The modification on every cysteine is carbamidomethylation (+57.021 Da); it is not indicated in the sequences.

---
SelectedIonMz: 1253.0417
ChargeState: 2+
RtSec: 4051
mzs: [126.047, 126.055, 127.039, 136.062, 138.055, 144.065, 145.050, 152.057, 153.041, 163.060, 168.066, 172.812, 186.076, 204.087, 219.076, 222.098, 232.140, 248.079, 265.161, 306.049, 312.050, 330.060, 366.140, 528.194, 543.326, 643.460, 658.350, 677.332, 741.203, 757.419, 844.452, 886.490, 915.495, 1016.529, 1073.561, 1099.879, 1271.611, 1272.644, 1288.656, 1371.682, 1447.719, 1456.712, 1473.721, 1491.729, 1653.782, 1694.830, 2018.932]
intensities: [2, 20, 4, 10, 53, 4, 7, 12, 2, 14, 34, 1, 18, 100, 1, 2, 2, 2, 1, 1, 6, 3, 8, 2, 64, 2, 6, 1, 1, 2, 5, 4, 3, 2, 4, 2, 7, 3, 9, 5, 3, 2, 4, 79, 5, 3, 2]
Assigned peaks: HexNAc fragment 138.055 | HexNAc fragment 144.065 | HexNAc-2H2O 168.066 | HexNAc-H2O 186.076 | HexNAc 204.087 | y2 232.140 | HexHexNAc 366.140 | Hex2HexNAc 528.194 | y5 543.326 | y6 658.350 | y7 757.419 | y8 844.452 | y9 915.495 | y10 1016.529 | y11 1073.561 | Y0 1288.656 | Y1 1491.729 | Y2 1694.830 | Y4 2018.932
Leading candidate: TN(+1216.42)GTASVDPLTGR
Posterior probability: 90%
Molecular formula: C98H165N19O56 | Calculated mass: 2504.0648 Da | Error: +1.6 ppm | Explained intensity: 76% | Bonds covered: 8 of 12 | Protein: Alpha-1,2-mannosidase, putative subfamily (AFUA_6G13760, Q4WLF0) | Location: 190-202 | Residues the ladder does not order: T1-N2, P9-T11, G12-R13

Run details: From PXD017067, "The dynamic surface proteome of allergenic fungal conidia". The sample: strain: CEA10; material: resting conidia. Cleaved with trypsin. MS/MS acquired on Q Exactive.